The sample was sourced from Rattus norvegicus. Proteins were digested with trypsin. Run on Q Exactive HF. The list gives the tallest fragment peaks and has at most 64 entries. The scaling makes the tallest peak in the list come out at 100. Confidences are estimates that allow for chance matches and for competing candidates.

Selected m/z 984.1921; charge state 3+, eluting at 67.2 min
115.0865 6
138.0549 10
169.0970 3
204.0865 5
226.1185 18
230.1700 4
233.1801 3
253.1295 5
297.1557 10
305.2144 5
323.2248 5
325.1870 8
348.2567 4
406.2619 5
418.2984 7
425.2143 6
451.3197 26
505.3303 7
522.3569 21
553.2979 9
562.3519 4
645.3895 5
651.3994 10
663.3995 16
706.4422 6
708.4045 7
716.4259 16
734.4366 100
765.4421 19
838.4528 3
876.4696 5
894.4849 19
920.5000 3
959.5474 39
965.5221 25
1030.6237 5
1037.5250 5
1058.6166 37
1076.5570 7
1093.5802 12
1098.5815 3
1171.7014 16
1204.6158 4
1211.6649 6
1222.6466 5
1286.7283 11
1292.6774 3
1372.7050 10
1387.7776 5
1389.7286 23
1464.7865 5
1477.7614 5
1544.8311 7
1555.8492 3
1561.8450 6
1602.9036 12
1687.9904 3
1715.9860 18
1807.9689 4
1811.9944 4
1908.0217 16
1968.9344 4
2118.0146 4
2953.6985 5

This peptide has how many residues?
The peptide has 23 residues.

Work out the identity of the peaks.
mz,ion
451.3197,y1+ +K(+304.21)
522.3569,y2+ +A
651.3994,y3+ +E
765.4421,y4+ +N
894.4849,y5+ +E
965.5221,y6+ +A
1093.5802,y7+ +Q
1292.6774,y9+ +AQ
1389.7286,y10+ +P
418.2984,b1+ +(+304.21)-L
562.3519,b3+ +GS
663.3995,b4+ +T
734.4366,b5+ +A
959.5474,b7+ +PQ
1058.6166,b8+ +V
1171.7014,b9+ +L
1286.7283,b10+ +N(+0.98)
1387.7776,b11+ +T
1561.8450,b13+ +SS
505.3303,y2-NH3+
876.4696,y5-H2O+
1076.5570,y7-NH3+
1204.6158,y8-NH3+
1372.7050,y10-NH3+
645.3895,b4-H2O+
716.4259,b5-H2O+
706.4422,a5+
1030.6237,a8+
169.0970,AP internal
226.1185,PQ internal
297.1557,APQ internal
325.1870,PQV internal
425.2143,PAQQ internal
553.2979,PQVLN(+0.98) internal
305.2144,tag ion

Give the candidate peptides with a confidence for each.
(+304.21)-LGSTAPQVLN(+0.98)TSSPAQQAENEAK(+304.21)
Estimated confidence: 0.99
Could also be: none close

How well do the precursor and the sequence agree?
Calculated m/z 984.1920 implies an error of +0.1 ppm.